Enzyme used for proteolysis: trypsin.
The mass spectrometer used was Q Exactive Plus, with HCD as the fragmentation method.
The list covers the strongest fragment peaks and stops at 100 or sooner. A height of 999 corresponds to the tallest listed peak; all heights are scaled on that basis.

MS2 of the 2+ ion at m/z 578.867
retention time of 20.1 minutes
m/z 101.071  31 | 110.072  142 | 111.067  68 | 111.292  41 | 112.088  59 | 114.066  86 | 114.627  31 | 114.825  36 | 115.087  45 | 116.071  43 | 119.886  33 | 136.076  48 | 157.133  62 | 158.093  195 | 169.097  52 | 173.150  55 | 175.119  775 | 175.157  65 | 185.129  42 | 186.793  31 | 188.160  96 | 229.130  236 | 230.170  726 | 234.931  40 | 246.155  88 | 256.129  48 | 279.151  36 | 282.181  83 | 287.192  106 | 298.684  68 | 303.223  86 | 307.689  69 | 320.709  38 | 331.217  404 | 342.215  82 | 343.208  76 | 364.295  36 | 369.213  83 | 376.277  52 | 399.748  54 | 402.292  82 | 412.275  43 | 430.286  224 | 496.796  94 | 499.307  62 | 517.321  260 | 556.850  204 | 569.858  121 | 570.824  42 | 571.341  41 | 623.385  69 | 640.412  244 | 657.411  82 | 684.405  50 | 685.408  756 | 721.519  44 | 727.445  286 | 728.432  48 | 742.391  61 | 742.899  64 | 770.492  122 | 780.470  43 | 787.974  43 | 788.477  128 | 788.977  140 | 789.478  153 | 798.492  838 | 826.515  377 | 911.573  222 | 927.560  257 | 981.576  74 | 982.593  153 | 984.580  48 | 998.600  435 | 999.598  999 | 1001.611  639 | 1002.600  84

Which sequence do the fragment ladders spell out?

The 2+ precursor ion, m/z 578.867, has neutral mass 1155.719 Da.

From a start of water plus a proton (19.018), the y ions read from the C-terminal end:
y1 175.119: +156.101 = R
y2 246.155: +71.036 = A
y? 640.412: +394.257 = a stretch of undetermined residues
y? 727.445: +87.033 = S
y? 826.515: +99.070 = V
Taking the last y ion from MH+ leaves 330.21 = T with the terminal +229.16

b ions read from the N-terminal end; the starting point is a proton (1.007):
b1 331.217: +330.210 = T with the terminal +229.16
b2 430.286: +99.069 = V
b3 517.321: +87.035 = S
b5 685.408: +168.087 = a gap consistent with A + P
b6 798.492: +113.084 = L/I
b7 911.573: +113.081 = L/I
Whole peptide (MH+, less water) minus the last b ion: 227.14 = a gap consistent with A + R, or L/I + N, or Q + V

Putting the steps together: (+229.16)-TVS<gap 168.087>LLAR. This is not a full sequence. L is written for L/I.

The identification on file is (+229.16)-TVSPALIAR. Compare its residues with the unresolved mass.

168.087 Da is PA, whose residues add up to 168.090.
The peptide's calculated mass is 1155.718 Da.

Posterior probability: 0.99
Assignments: y1 175.119; y2 246.155; y6 640.412; y6²⁺ 320.709; y7 727.445; y8 826.515; b1 331.217; b2 430.286; b3 517.321; b5 685.408; b6 798.492; b7 911.573; y1-NH3 158.093; y2-NH3 229.130; y3-NH3 342.215; y6-NH3 623.385; b2-H2O 412.275; b3-H2O 499.307; a1 303.223; a2 402.292; a5 657.411; a6 770.492; parent-H2O²⁺ 569.858; internal AL-CO 157.133; internal PA 169.097; internal AL 185.129; internal SPA 256.129; internal PAL 282.181; internal SPAL 369.213; imm(R-NH3) 112.088; whole tag 230.170